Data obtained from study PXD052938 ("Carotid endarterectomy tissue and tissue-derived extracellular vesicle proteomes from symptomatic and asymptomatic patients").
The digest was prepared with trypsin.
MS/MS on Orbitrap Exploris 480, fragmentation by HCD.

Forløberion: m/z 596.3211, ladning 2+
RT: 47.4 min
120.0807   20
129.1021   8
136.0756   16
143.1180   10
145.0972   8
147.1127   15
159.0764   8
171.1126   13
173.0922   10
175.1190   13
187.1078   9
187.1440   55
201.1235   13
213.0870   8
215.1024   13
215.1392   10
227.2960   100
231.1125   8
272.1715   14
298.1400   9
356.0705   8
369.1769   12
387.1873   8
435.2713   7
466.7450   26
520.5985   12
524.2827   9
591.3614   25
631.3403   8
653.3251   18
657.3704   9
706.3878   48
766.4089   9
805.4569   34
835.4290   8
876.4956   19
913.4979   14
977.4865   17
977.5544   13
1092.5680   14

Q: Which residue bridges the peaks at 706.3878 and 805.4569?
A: The gap comes to 99.0691. The residue that fits is valine (V), residue mass 99.0684.

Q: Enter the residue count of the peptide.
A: Its length is 11 residues.

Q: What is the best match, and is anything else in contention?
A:
1. VDTAVDGVFIR (prob. 99%)

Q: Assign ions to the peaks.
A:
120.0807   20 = imm(F)
129.1021   8 = ?
136.0756   16 = ?
143.1180   10 = ?
145.0972   8 = ?
147.1127   15 = ?
159.0764   8 = ?
171.1126   13 = ?
173.0922   10 = ?
175.1190   13 = y1
187.1078   9 = a2
187.1440   55 = ?
201.1235   13 = ?
213.0870   8 = ?
215.1024   13 = b2
215.1392   10 = ?
227.2960   100 = ?
231.1125   8 = ?
272.1715   14 = ?
298.1400   9 = b3-H2O
356.0705   8 = ?
369.1769   12 = b4-H2O
387.1873   8 = b4
435.2713   7 = y3
466.7450   26 = ?
520.5985   12 = ?
524.2827   9 = ?
591.3614   25 = y5
631.3403   8 = ?
653.3251   18 = ?
657.3704   9 = ?
706.3878   48 = y6
766.4089   9 = ?
805.4569   34 = y7
835.4290   8 = ?
876.4956   19 = y8
913.4979   14 = ?
977.4865   17 = ?
977.5544   13 = ?
1092.5680   14 = y10